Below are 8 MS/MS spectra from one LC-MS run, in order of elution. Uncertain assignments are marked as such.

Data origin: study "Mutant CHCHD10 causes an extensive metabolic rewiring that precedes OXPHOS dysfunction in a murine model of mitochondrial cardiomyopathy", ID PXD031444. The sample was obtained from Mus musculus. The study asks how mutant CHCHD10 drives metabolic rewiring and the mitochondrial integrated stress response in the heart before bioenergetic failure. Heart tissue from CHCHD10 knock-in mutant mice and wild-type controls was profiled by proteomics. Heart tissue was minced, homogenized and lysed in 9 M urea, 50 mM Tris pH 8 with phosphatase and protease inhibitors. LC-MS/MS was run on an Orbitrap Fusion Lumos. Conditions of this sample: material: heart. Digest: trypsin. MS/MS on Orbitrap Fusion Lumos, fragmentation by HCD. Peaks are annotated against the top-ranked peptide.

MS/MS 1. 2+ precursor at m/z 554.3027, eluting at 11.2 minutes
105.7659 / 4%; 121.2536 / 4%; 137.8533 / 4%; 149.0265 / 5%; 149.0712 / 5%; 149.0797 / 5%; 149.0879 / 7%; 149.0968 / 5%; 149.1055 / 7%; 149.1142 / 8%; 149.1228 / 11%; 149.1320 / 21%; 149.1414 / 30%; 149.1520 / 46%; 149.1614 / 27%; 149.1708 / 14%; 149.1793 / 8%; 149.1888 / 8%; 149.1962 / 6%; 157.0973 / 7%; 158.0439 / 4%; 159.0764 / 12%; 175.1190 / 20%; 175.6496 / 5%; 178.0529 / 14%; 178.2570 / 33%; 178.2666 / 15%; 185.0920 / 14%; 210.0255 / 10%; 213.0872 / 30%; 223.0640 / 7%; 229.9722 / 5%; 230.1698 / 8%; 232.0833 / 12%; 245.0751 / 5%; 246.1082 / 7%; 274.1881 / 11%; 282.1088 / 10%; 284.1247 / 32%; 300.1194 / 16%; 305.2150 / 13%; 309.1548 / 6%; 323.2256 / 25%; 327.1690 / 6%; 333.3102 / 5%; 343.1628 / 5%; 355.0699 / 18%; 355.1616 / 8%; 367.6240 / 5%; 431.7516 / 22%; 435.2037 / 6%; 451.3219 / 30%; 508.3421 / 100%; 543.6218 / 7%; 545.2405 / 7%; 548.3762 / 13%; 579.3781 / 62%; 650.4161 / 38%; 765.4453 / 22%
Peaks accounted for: y1 at 451.3219, y2 at 508.3421, y3 at 579.3781, y4 at 650.4161, y5 at 765.4453, y6++ at 431.7516, b2 at 159.0764, b3 at 246.1082, b4 at 343.1628, internal-SPD-H2O at 282.1088, internal-PDA at 284.1247, internal-SPD at 300.1194, internal-PDAA at 355.1616, whole tag at 305.2150
Proposed sequence: SASPDAAGK[+304.2071]
Estimated probability: 0.99
Molecular formula: C40[13C]7H79N11[15N]2O17

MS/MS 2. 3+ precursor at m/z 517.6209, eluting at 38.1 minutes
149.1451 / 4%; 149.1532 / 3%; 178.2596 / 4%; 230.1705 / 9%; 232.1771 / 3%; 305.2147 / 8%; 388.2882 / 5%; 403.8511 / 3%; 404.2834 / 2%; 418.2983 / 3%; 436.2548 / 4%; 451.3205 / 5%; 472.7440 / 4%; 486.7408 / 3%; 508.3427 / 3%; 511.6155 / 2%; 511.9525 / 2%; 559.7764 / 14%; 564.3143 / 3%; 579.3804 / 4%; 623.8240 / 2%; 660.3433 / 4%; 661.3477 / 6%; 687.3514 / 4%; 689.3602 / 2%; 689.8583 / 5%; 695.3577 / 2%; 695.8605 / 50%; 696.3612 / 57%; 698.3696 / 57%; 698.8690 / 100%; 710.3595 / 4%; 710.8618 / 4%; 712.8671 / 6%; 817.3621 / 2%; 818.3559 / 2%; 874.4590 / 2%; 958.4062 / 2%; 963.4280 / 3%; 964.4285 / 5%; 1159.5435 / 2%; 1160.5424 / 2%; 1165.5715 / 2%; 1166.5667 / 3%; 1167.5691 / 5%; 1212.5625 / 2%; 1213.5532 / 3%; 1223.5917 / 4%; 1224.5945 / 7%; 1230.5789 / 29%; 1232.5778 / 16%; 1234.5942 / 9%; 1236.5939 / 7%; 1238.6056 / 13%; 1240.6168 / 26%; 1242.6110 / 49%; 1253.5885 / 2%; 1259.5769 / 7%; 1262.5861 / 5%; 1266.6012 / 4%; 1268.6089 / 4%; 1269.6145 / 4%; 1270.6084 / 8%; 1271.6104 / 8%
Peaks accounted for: y1 at 451.3205, y3 at 579.3804, y6 at 874.4590, b1 at 436.2548, b2 at 564.3143, parent-H2O+++ at 511.6155, whole tag at 305.2147, parent-H2O+++ M+1 at 511.9525
Proposed sequence: [+304.2071]-MQLSGEGAK[+304.2071] + a sodium ion in place of a proton (+21.982 Da) (site open)
Estimated probability: 0.30
Could also be: none of these, probability 0.70

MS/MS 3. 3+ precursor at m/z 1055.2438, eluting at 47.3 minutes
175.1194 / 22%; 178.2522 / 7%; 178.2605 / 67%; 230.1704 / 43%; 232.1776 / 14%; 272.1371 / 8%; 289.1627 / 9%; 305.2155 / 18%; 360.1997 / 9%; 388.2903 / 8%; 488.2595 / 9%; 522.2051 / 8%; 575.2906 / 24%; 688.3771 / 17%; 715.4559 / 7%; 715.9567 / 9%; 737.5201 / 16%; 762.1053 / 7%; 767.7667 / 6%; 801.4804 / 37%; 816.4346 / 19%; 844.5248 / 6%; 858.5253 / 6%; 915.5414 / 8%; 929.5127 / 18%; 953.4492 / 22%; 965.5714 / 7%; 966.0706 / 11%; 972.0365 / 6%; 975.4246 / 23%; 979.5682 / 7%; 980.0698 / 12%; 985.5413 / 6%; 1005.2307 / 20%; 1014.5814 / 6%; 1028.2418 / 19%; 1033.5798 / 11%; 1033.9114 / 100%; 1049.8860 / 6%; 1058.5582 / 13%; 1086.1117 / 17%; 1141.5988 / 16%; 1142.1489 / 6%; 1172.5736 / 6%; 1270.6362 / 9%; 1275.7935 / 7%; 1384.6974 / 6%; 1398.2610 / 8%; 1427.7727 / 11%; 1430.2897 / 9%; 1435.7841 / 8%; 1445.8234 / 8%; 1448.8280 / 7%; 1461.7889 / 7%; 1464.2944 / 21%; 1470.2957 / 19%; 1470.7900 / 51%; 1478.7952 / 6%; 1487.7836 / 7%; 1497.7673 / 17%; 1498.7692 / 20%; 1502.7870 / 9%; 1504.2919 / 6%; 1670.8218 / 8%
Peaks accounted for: y1 at 175.1194, y2 at 289.1627, y3 at 360.1997, y4 at 488.2595, y5 at 575.2906, y6 at 688.3771, y7 at 816.4346, y8 at 929.5127, y9 at 1058.5582, b1 at 737.5201, b4++ at 715.4559, b6++ at 801.4804, b9++ at 979.5682, y2-NH3 at 272.1371, y10-CH4SO at 1141.5988, y11-CH4SO at 1270.6362, y13-CH4SO at 1497.7673, parent-CH4SO+++ at 1033.5798, whole tag at 305.2155, b4++ M+1 at 715.9567, b9++ M+1 at 980.0698, parent-CH4SO+++ M+1 at 1033.9114, y13-CH4SO M+1 at 1498.7692
Proposed sequence: [+304.2071]-K[+304.2071]K[+304.2071]MEGDLNEM[+15.9949]EIQLSQANR at M+1
Estimated probability: 0.95
Molecular formula: C115[13C]21H231N31[15N]6O43S2

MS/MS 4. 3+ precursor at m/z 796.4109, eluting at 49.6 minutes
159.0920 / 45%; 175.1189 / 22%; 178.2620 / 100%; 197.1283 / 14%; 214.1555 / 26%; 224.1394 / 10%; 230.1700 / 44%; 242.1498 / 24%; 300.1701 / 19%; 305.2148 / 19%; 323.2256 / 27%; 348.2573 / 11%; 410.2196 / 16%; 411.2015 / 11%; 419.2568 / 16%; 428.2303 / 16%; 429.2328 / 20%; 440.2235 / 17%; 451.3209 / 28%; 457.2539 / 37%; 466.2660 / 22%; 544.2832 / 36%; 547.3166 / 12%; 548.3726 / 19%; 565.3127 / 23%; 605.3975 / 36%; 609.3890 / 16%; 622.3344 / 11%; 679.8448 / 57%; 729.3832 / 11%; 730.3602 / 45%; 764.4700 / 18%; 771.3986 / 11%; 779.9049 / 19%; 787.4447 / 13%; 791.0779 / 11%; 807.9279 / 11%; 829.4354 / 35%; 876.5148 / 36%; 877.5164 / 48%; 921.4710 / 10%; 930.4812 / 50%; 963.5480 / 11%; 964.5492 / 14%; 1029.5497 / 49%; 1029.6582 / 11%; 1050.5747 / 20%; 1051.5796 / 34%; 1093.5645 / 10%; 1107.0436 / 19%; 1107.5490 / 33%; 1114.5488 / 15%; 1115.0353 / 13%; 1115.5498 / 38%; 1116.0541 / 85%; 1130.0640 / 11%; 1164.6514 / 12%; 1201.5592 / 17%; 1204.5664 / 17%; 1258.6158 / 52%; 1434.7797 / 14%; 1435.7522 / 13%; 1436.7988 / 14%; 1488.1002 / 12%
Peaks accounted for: y1 at 175.1189, y4 at 457.2539, y5 at 544.2832, y6 at 730.3602, y7 at 829.4354, y8 at 930.4812, y9 at 1029.5497, y11 at 1258.6158, y4-NH3 at 440.2235, imm(W) at 159.0920, whole tag at 305.2148
Proposed sequence: [+304.2071]-FRNQYDNDVTVWSPQGR at M+1
Estimated probability: 0.80
Could also be: [+304.2071]-FRN[+0.9840]QYDNDVTVWSPQGR, probability 0.05
Deamidation and a 13C precursor both add about 1 Da.

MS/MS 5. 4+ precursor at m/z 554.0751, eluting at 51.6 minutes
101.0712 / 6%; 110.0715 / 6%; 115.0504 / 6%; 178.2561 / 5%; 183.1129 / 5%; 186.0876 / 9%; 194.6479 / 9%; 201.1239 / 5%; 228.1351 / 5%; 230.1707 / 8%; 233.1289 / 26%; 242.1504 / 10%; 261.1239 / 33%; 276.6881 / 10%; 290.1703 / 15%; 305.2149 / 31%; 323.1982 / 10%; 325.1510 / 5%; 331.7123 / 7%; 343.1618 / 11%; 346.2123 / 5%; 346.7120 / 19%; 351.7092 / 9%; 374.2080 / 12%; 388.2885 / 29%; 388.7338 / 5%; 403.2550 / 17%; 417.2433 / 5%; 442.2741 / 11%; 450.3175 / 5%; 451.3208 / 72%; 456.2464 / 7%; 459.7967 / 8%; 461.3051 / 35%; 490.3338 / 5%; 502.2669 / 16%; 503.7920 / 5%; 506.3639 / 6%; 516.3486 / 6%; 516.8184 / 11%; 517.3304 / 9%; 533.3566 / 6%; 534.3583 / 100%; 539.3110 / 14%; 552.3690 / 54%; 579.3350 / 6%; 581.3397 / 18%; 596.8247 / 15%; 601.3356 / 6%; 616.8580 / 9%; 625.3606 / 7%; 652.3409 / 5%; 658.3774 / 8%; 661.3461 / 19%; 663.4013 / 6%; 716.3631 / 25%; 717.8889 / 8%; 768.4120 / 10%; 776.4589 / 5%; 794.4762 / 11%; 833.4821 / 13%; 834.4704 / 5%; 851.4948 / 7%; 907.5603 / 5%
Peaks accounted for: y1 at 451.3208, y2 at 552.3690, y2++ at 276.6881, y6 at 851.4948, b2 at 534.3583, b4 at 794.4762, b5 at 907.5603, b8++ at 625.3606, y3-NH3 at 663.4013, y3-H2O++ at 331.7123, y6-H2O at 833.4821, y6-NH3 at 834.4704, y6-H2O++ at 417.2433, b2-H2O at 516.3486, b2-NH3 at 517.3304, b4-H2O at 776.4589, b4-H2O++ at 388.7338, a2 at 506.3639, internal-IGG at 228.1351, internal-QVD at 343.1618, internal-PYI at 374.2080, internal-IQVD at 456.2464, internal-PYIQ at 502.2669, internal-PYIQV at 601.3356, internal-PYIQVD at 716.3631, imm(Q) at 101.0712, whole tag at 305.2149
Proposed sequence: TK[+304.2071]PYIQVDIGGGQTK[+304.2071]
Estimated probability: 0.99
Molecular formula: C87[13C]14H167N21[15N]4O29

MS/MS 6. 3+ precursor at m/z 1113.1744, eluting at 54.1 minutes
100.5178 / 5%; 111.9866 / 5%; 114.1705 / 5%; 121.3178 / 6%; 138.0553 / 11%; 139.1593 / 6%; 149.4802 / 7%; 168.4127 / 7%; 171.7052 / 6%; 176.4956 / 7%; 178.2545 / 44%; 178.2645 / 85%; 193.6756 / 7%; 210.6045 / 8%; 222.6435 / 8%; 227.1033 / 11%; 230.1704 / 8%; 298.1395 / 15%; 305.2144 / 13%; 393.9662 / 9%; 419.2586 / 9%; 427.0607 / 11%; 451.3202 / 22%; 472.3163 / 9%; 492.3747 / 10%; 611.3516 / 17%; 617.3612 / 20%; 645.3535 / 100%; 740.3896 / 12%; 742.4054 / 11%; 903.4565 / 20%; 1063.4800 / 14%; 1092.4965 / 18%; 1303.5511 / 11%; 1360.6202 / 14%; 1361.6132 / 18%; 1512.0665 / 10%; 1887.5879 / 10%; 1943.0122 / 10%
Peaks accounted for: y1 at 451.3202, y2 at 611.3516, y3 at 740.3896, y4 at 903.4565, y5 at 1063.4800, y8 at 1360.6202, b2 at 419.2586, b4 at 645.3535, b5 at 742.4054, a4 at 617.3612, internal-PEA at 298.1395, whole tag at 305.2144, y8 M+1 at 1361.6132
Proposed sequence: [+304.2071]-GGPEPPASSEMDDNSLSPEAC[+57.0215]YEC[+57.0215]K[+304.2071] at M+2
Estimated probability: 0.85
Could also be: [+304.2071]-GGPEPPASSEMDDN[+0.9840]SLSPEAC[+57.0215]YEC[+57.0215]K[+304.2071] at M+1, probability 0.05
Deamidation and a 13C precursor both add about 1 Da.
Molecular formula: C126[13C]14H217N31[15N]4O52S3

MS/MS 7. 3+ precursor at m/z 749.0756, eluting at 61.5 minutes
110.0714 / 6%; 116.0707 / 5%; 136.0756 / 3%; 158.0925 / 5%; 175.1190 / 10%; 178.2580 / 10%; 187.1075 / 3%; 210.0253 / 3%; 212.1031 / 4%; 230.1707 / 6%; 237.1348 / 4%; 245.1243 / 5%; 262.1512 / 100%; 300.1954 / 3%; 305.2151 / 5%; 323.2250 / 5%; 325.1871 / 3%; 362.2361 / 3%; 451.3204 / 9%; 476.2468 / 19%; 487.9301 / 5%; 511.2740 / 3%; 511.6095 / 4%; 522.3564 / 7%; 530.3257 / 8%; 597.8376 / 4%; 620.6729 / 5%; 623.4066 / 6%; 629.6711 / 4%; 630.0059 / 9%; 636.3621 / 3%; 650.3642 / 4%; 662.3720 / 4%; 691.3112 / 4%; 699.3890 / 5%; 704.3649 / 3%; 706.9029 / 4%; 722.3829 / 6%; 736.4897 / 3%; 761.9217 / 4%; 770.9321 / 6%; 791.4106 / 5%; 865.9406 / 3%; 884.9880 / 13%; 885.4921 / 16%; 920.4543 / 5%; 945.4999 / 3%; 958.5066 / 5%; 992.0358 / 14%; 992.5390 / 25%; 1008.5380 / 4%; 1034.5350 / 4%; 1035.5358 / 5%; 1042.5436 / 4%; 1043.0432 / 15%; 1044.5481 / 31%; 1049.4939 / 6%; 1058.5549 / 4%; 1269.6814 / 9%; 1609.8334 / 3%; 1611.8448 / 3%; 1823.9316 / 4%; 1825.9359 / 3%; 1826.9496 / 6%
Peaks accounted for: y1 at 175.1190, y2 at 262.1512, y4 at 476.2468, y6 at 704.3649, y8 at 945.4999, y11 at 1269.6814, y13++ at 761.9217, b1 at 362.2361, b4 at 722.3829, b9++ at 650.3642, b10++ at 706.9029, b11++ at 770.9321, b13++ at 884.9880, b15++ at 992.0358, y1-NH3 at 158.0925, y2-NH3 at 245.1243, b6-NH3 at 958.5066, internal-PN at 212.1031, internal-PNI at 325.1871, whole tag at 305.2151, b13++ M+1 at 885.4921, b15++ M+1 at 992.5390
Proposed sequence: [+304.2071]-GIC[+57.0215]SPRPNILQLDVDSR at M+1
Estimated probability: 0.99
Molecular formula: C89[13C]7H163N27[15N]2O30S

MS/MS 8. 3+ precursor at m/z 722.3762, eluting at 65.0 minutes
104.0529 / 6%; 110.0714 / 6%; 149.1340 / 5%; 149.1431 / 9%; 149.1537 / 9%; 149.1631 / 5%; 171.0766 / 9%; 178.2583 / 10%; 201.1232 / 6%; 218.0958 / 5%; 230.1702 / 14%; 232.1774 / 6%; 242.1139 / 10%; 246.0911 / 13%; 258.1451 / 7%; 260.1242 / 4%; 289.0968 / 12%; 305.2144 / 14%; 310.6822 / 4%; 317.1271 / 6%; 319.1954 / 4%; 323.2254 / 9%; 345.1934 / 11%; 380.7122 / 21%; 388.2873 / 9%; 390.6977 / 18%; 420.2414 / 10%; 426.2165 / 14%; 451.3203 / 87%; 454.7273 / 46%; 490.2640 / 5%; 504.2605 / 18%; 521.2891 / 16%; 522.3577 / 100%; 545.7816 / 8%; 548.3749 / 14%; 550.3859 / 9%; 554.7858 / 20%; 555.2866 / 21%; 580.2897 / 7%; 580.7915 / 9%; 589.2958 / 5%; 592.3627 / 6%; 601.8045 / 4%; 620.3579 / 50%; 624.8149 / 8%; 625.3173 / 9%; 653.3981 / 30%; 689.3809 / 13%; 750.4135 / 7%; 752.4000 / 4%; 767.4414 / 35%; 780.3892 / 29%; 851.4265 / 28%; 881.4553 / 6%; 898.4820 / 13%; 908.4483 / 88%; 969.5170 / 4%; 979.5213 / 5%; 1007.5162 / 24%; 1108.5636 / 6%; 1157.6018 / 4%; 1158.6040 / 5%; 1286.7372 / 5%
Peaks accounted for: y1 at 451.3203, y2 at 522.3577, y3 at 653.3981, y4 at 767.4414, y5 at 898.4820, y6 at 969.5170, y8 at 1157.6018, b1 at 420.2414, b2 at 521.2891, b3 at 620.3579, b4 at 780.3892, b5 at 851.4265, b6 at 908.4483, b7 at 1007.5162, b8 at 1108.5636, y4-NH3 at 750.4135, y5-NH3 at 881.4553, a3 at 592.3627, a7 at 979.5213, internal-TV at 201.1232, internal-MN-CO at 218.0958, internal-TSA-H2O at 242.1139, internal-MN at 246.0911, internal-GVT at 258.1451, internal-TSA at 260.1242, internal-C[+57.0215]AG at 289.0968, internal-AMN at 317.1271, imm(M) at 104.0529, whole tag at 305.2144, y8 M+1 at 1158.6040
Proposed sequence: [+304.2071]-DTVC[+57.0215]AGVTSAMNMAK[+304.2071] at M+1
Estimated probability: 0.99
Molecular formula: C77[13C]14H156N20[15N]4O29S3